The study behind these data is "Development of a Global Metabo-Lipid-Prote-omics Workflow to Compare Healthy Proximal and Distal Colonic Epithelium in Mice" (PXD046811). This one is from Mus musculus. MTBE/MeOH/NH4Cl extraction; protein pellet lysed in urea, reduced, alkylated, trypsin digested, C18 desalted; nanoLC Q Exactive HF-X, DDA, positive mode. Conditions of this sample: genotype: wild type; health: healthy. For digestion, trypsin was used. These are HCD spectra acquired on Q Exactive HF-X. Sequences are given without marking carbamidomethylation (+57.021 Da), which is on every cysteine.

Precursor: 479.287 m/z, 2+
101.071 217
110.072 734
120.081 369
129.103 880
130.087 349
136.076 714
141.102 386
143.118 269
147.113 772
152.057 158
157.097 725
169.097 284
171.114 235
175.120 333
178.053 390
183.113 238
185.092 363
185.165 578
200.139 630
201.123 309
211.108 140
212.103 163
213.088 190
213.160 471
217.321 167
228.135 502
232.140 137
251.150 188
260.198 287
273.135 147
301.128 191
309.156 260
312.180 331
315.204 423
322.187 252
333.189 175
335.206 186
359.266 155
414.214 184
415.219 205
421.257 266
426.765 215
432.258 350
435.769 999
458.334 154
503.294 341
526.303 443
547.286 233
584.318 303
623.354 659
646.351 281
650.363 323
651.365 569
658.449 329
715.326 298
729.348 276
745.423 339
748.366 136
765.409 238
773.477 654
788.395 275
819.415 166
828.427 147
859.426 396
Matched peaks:
ion	m/z
y1-H2O	129.103
y1-NH3	130.087
y1	147.113
a2	157.097
b2	185.092
y2	260.198
y3	359.266
DTVV internal	415.219
y8-H2O++	426.765
y8++	435.769
y4	458.334
y6	658.449
y7	773.477
Sequences that fit:
  SPDTVVVLK | 99%
Modified residues: none
Formula: C43H76N10O14
Backbone bonds with an ion: 7 of 8
From protein: NXPE family member 4 (Nxpe4, Q52KP5)
Residues: 464-472
Species: Mus musculus
Measured neutral mass: 956.559 Da
Probably mixed in: VAIHYINPPNPAK (3+, m/z 478.60): b2 171.114, y3 315.204, b4 421.257, y5 526.303, b5 584.318, y6 623.354